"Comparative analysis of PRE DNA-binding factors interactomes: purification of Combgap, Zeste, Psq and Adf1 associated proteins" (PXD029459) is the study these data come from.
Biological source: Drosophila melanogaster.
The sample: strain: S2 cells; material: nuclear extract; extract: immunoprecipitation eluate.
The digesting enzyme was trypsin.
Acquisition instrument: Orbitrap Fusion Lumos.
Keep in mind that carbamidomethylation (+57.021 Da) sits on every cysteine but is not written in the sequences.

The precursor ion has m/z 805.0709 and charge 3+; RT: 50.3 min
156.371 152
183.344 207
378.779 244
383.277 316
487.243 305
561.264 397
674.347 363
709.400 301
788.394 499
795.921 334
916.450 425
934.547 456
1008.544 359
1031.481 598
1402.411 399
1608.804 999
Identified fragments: [(1608.804, "b16-NH3+"), (1031.481, "y9+"), (788.394, "y7+"), (916.450, "y8+"), (561.264, "y5+"), (674.347, "y6+")]
Suggested sequence: LGLVVTSGLGDNQQDQNLDEAAR
Estimated confidence: 0.60